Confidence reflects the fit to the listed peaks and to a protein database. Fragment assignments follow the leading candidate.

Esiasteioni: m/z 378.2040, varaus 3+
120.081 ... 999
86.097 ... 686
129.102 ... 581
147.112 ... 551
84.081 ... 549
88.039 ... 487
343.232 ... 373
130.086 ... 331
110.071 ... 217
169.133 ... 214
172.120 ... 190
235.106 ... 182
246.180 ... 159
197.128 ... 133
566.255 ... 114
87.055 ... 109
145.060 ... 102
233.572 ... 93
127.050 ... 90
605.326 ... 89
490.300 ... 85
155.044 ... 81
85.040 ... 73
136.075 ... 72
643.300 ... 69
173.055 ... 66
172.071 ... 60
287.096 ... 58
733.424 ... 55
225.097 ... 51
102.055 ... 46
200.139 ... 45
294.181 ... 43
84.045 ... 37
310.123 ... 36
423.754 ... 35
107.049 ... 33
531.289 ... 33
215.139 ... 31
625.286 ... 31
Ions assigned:
147.11: y1
246.18: y2
343.23: y3
172.12: y3 2+
490.30: y4
605.33: y5
733.42: y6
423.75: y7 2+
173.06: b2
287.10: b3
643.30: b6
129.10: y1-H2O
130.09: y1-NH3
155.04: b2-H2O
625.29: b6-H2O
88.04: a1
145.06: a2
169.13: int. PV-CO
172.07: int. GN
197.13: int. PV
84.08: imm. K-NH3
86.10: imm. L/I
87.06: imm. N
120.08: imm. F
Peptide matches:
#1 DGNLKDFPVK (confidence 99%)
Modifications: none; Backbone bonds with an ion: 8 of 9; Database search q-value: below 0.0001; Protein: Protein-arginine deiminase type-2 (PADI2, Q9Y2J8); Observed mass: 1131.590 Da; Order taken from the database: D1-G2

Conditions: Taxonomy: Homo sapiens. Conditions of this sample: material: brain tissue, Brodmann area 39; extract: sarkosyl-insoluble fraction; clinical group: corticobasal degeneration. Proteins were subjected to digestion with trypsin. The fragmentation method was HCD, and the measurements were made on Q Exactive HF.